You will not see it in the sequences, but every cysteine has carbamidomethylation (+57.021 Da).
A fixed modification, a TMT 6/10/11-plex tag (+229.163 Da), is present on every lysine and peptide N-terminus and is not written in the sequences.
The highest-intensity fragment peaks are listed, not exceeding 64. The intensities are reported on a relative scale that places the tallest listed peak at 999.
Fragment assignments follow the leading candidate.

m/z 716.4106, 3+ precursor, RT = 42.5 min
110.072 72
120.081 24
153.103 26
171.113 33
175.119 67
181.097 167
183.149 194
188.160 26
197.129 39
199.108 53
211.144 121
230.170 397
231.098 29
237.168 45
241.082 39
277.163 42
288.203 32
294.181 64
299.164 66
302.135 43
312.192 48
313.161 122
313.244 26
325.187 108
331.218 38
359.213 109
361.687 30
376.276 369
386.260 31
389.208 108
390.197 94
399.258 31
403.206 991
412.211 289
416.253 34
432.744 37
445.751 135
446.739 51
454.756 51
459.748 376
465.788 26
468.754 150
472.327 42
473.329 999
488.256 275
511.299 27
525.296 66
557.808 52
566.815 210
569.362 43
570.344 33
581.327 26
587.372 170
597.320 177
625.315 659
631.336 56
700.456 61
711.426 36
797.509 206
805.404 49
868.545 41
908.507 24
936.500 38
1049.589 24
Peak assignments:
y1 +K: 376.28
y2 +P: 473.33
y2(2+): 237.17
y3 +N: 587.37
y4 +L: 700.46
y5 +P: 797.51
y5(2+): 399.26
y6 +A: 868.55
b1 +E: 359.21
b2 +E: 488.26
b3 +H: 625.32
b3(2+): 313.16
b4(2+) +P: 361.69
b5(2+) +T: 412.21
b6 +L: 936.50
b6(2+): 468.75
b7 +L: 1049.59
b7(2+): 525.30
y3-H2O: 569.36
y3-NH3: 570.34
b5-H2O: 805.40
b5-H2O(2+): 403.21
b6-H2O(2+): 459.75
b8-H2O(2+): 566.82
b9-H2O(2+): 631.34
a1: 331.22
a3: 597.32
a6: 908.51
internal-PT-CO: 171.11
internal-PT-H2O: 181.10
internal-PL-CO: 183.15
internal-PT: 199.11
internal-PL: 211.14
internal-TE: 231.10
internal-PTL-H2O: 294.18
internal-TEA: 302.14
internal-PTL: 312.19
internal-PLN: 325.19
imm H: 110.07
cleaved tag: 230.17
Hits:
* EEHPTLLTEAPLNPK - 99%
PTMs: only the fixed ones | Chemical formula: C91[13C]8H161N21[15N]2O29 | Error: +2.8 ppm | Bond coverage: 13 of 14 | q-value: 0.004 | Precursor neutral mass: 2146.210 Da | Residues the ladder does not order: T8-E9

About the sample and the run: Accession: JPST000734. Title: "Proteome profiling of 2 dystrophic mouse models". The sample was obtained from Mus musculus. Conditions of this sample: strain: C57BL/6 background; material: tibialis anterior muscle; health: mixed: healthy and Duchenne muscular dystrophy models; time: 16 weeks of age; multiplexed genotypes: wild type, mdx, mdx52 (3 mice each); fraction: IEF fraction 59. Protease used: trypsin. Instrument: Q Exactive; fragmentation: HCD.